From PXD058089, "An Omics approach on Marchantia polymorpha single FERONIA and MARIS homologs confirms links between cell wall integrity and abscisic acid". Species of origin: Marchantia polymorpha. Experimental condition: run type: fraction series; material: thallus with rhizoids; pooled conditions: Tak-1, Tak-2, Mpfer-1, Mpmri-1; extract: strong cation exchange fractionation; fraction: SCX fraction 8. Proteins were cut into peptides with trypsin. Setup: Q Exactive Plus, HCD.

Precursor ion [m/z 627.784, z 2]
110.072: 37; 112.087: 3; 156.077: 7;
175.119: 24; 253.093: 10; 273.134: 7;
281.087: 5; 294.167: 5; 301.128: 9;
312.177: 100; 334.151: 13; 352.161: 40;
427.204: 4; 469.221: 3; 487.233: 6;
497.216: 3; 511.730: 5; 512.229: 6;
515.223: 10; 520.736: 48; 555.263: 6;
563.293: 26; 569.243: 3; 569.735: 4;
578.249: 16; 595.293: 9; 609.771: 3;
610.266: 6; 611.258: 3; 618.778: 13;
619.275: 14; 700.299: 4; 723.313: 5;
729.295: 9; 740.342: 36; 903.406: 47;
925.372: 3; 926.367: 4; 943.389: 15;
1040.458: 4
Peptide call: VDHYNAQDHR
Probability: 99%
Alternatives: -
Modifications: none
Molecular formula: C52H75N19O18
Theoretical neutral mass: 1253.5537 Da
Bond coverage: 8 of 9
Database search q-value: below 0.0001
Source protein: Serine protease EDA2 (AXG93_685s1100, A0A176WHN4)
Residues: 82-91
Stretches of unproven order: N5-A6
Assigned peaks:
mz,ion
110.072,imm H
112.087,imm R-NH3
175.119,y1
253.093,internal-DH
273.134,internal-HY-CO
294.167,y2-H2O
301.128,internal-HY
312.177,y2
334.151,b3-H2O
352.161,b3
427.204,y3
487.233,a4
497.216,b4-H2O
511.730,y8-H2O++
515.223,b4
520.736,y8++
555.263,y4
569.243,y9-H2O++
569.735,y9-NH3++
578.249,y9++
611.258,b5-H2O
618.778,parent-H2O++
619.275,parent-NH3++
700.299,b6
723.313,y6-NH3
740.342,y6
903.406,y7
925.372,b8-H2O
926.367,b8-NH3
943.389,b8
1040.458,y8